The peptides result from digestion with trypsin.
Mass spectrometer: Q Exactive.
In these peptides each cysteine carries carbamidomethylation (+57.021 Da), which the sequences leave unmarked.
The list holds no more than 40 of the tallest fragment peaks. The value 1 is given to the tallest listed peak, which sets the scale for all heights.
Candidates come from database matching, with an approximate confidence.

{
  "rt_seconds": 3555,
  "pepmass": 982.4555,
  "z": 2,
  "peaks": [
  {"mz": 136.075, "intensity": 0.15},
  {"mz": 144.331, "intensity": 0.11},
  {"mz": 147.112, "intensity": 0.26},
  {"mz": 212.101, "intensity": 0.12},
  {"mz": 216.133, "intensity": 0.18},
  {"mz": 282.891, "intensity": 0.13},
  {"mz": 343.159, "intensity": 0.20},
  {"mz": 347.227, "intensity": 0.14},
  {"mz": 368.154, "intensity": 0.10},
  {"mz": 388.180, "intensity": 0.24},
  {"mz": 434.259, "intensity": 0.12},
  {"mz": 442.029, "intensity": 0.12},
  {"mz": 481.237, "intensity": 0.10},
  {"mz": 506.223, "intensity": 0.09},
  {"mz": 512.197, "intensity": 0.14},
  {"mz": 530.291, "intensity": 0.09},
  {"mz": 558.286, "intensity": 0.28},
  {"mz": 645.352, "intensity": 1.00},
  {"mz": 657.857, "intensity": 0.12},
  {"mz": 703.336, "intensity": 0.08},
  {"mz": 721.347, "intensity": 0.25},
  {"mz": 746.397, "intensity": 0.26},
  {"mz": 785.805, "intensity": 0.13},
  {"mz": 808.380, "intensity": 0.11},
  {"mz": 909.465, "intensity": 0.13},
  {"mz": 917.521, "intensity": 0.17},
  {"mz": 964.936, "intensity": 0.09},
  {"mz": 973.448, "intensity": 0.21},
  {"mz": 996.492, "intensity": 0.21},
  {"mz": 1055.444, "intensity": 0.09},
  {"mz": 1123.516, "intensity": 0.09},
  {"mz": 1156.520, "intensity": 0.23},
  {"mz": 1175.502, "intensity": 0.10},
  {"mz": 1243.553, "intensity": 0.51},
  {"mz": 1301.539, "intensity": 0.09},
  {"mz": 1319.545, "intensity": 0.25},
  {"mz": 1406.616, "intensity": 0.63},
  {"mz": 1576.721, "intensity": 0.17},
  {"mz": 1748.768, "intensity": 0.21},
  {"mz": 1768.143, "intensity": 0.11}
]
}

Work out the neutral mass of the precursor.
1962.896 Da, where the mass equals 2 times (m/z − 1.00728).

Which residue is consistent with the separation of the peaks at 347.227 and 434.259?
Gap: 87.032 | Match: serine (S) | Residue mass: 87.032

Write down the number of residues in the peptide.
It has 18 residues.

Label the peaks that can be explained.
y6 (645.352), y12 (1406.616), y11 (1243.553), b6 (558.286), y7 (746.397), y1 (147.112), b12 (1319.545), b7 (721.347), b4 (388.180), y10 (1156.520), p-H2O 2+ (973.448), y9 (996.492), y16 (1748.768), internal GDGL (343.159), b2 (216.133), y14 (1576.721), imm(Y) (136.075), y3 (347.227), y8 (909.465), y4 (434.259), internal PN (212.101), b8 (808.380), b10 (1055.444), b12-H2O (1301.539), y5-H2O (530.291), b7-H2O (703.336)

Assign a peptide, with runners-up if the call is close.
{"SKGDGLYSCSYTPNSSLK": "99%"}

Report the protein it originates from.
Filamin B (FLNB, A0A671XTP3), residues 711 to 728.